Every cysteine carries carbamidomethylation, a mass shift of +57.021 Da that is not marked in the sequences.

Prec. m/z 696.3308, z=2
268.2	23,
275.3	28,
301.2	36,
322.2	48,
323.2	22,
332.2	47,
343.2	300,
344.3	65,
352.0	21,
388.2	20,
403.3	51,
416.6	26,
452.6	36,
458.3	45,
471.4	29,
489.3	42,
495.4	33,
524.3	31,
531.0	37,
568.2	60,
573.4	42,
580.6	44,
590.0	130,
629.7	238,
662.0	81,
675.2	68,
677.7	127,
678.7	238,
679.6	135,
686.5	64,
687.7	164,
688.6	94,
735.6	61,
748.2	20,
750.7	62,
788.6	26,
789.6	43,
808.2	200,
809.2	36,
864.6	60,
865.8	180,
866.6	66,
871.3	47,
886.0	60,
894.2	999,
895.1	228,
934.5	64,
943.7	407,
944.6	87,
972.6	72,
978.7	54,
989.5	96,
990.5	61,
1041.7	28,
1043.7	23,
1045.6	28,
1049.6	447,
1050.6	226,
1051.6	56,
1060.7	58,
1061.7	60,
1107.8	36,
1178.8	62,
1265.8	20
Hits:
1. [Formyl]-GFVASNSKDDPAR - 80%
Peak annotations: y_3 at 343.2, y_4 at 458.3, y_5 at 573.4, y_7 at 788.6, y_9 at 989.5, y_9++ at 495.4, y_10 at 1060.7, y_10++ at 531.0, b_3 at 332.2, b_4 at 403.3, b_9 at 934.5, b_10 at 1049.6, y_9-NH3 at 972.6, parent-H2O++ at 687.7, y_9 iso1 at 990.5, b_10 iso1 at 1050.6

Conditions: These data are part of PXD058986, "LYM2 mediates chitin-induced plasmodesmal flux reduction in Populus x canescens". Species sampled: Populus tremula x Populus alba. Conditions of this sample: strain: INRA 717-1B4; material: leaf; extract: chitin bead affinity pull-down, SDS-PAGE gel slice in-gel tryptic digest. The peptides result from digestion with trypsin. Analysis was carried out on LTQ Orbitrap Velos. The fragment scans are low resolution (about ±0.5 m/z).